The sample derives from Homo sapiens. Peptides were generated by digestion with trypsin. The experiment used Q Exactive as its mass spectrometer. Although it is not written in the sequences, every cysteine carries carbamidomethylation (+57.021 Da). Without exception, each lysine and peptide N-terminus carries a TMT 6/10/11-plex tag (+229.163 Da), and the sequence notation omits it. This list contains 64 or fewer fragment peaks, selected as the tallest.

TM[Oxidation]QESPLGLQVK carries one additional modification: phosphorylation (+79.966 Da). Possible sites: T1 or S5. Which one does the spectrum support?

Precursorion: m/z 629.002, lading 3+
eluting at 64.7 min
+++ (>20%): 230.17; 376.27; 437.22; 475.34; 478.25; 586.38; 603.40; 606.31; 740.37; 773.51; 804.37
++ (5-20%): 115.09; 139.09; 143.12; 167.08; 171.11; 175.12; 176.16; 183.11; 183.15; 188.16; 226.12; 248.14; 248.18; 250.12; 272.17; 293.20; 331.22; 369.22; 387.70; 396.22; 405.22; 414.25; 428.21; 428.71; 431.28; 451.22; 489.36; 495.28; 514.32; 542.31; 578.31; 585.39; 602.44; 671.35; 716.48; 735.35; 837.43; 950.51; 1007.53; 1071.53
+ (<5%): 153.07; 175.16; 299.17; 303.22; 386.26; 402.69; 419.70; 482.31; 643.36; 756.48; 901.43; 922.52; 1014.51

The modification is placed on S5, which gives TM[Oxidation]QES[Phospho]PLGLQVK. The ion evidence from b_1 at 331.22, b_2 at 478.25 and b_3 at 606.31 matches a modified S5 and not a modification on T1.

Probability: 99%
Peak annotations:
376.27 → y_1
475.34 → y_2
230.17 → whole tag
804.37 → b_5-H3PO4
603.40 → y_3
606.31 → b_3
773.51 → y_5
478.25 → b_2
586.38 → y_3-NH3
542.31 → b_3-CH4SO
143.12 → int LG-CO
331.22 → b_1
414.25 → b_2-CH4SO
1071.53 → b_8-H3PO4
671.35 → b_4-CH4SO
578.31 → a_3
735.35 → b_4
585.39 → y_3-H2O
716.48 → y_4
171.11 → int LG
303.22 → a_1
1014.51 → b_7-H3PO4
299.17 → int GLQ
901.43 → b_6-H3PO4
756.48 → y_5-NH3